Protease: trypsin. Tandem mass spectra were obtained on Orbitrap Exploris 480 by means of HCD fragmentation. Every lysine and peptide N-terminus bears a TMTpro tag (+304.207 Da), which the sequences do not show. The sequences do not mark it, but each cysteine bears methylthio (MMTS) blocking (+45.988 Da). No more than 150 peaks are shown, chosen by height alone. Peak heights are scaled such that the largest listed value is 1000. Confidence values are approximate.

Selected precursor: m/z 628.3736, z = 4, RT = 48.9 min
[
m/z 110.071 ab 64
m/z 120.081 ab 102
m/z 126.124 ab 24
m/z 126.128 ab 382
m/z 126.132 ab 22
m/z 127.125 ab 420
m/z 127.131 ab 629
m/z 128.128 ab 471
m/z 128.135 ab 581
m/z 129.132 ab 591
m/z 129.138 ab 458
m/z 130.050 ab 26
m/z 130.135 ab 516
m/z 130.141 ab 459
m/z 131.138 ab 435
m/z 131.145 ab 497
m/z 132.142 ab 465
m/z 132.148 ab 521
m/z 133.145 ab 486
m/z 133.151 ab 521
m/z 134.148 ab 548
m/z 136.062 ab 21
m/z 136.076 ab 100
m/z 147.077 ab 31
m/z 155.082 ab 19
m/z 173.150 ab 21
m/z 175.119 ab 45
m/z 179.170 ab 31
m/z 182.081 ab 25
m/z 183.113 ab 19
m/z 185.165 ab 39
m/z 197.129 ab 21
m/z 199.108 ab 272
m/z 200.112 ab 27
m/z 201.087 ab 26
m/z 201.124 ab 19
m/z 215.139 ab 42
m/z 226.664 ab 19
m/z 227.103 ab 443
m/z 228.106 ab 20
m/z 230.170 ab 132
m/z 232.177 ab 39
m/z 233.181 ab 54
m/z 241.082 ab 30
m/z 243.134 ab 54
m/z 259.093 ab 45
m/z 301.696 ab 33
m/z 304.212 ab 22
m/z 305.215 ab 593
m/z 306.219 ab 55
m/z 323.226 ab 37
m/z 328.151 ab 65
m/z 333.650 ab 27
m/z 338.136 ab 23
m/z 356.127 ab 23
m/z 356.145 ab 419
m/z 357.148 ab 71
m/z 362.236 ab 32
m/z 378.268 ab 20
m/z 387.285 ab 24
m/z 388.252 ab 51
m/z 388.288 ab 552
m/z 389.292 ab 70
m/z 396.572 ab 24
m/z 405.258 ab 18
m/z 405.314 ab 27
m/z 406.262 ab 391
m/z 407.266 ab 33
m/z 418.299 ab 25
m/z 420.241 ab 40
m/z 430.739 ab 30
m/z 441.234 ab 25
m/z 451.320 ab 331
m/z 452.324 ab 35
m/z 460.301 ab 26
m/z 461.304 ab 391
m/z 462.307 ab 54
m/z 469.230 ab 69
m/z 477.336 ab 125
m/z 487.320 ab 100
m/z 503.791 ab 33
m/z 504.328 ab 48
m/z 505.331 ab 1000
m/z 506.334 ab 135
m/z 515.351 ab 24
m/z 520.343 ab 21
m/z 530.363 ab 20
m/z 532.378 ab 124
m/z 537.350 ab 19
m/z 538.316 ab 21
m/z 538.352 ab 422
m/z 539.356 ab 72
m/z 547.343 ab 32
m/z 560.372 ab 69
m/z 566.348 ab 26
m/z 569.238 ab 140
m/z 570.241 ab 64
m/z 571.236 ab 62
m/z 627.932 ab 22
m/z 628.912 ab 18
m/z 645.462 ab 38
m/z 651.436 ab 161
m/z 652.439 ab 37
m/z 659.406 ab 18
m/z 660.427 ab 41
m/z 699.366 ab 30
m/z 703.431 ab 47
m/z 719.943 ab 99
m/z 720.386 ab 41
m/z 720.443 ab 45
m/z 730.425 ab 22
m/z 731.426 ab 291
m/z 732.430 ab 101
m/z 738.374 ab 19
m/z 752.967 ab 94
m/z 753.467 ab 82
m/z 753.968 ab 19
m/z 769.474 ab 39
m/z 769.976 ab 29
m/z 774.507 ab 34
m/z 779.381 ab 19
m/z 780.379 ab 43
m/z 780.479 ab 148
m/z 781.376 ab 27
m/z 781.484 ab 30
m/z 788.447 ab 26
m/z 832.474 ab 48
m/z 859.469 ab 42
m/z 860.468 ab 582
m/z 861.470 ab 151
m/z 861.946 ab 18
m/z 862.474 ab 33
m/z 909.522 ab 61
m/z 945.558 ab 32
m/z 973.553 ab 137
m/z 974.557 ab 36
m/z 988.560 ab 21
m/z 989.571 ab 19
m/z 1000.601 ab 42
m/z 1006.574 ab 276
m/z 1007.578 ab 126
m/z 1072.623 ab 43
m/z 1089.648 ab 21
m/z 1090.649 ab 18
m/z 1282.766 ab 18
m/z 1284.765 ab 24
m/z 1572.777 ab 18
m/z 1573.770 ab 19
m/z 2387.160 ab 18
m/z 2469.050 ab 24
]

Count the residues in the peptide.
The peptide has 14 residues.

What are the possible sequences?
- TVPEELVKPEELSK 0.99

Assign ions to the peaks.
[(505.331, "b2"), (127.131, "tag reporter"), (305.215, "tag ion"), (129.132, "tag reporter"), (860.468, "b5"), (128.135, "tag reporter"), (134.148, "tag reporter"), (133.151, "tag reporter"), (132.148, "tag reporter"), (130.135, "tag reporter"), (131.145, "tag reporter"), (133.145, "tag reporter"), (128.128, "tag reporter"), (132.142, "tag reporter"), (130.141, "tag reporter"), (129.138, "tag reporter"), (227.103, "int PE"), (131.138, "tag reporter"), (538.352, "y2"), (127.125, "tag reporter"), (356.145, "int PEE"), (406.262, "b1"), (126.128, "tag reporter"), (451.320, "y1"), (731.426, "b4"), (1006.574, "y6"), (199.108, "int PE-CO"), (651.436, "y3"), (861.470, "b5 M+1"), (780.479, "y4"), (973.553, "b6"), (506.334, "b2 M+1"), (1007.578, "y6 M+1"), (477.336, "a2"), (532.378, "int VK"), (732.430, "b4 M+1"), (487.320, "b2-H2O"), (719.943, "y7(2+)"), (752.967, "b8(2+)"), (753.467, "b8(2+) M+1"), (539.356, "y2 M+1"), (357.148, "int PEE M+1"), (469.230, "int PEEL"), (909.522, "y5"), (306.219, "tag ion M+1"), (243.134, "int EL"), (832.474, "a5"), (703.431, "a4"), (720.443, "y7(2+) M+1"), (259.093, "int EE"), (1072.623, "b7"), (1000.601, "int PEELVK"), (215.139, "int EL-CO"), (769.474, "y8(2+)"), (645.462, "int LVK"), (652.439, "y3 M+1"), (974.557, "b6 M+1"), (452.324, "y1 M+1"), (774.507, "int ELVK"), (503.791, "y6(2+)"), (407.266, "b1 M+1"), (862.474, "b5 M+2"), (945.558, "a6"), (781.484, "y4 M+1"), (241.082, "int EE-H2O"), (769.976, "y8(2+) M+1"), (200.112, "int PE-CO M+1"), (788.447, "int KPEE"), (126.124, "tag reporter"), (338.136, "int PEE-H2O"), (126.132, "tag reporter"), (988.560, "y6-H2O"), (197.129, "int VP"), (520.343, "y2-H2O"), (228.106, "int PE M+1"), (378.268, "a1"), (530.363, "int KP"), (201.124, "int LS"), (753.968, "b8(2+) M+2"), (989.571, "y6-H2O M+1"), (183.113, "int LS-H2O"), (659.406, "int KPE")]

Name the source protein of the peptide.
Pre-mRNA-processing factor 19 (PRPF19, Q9UMS4), residues 193 to 206.

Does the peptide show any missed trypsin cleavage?
No missed sites.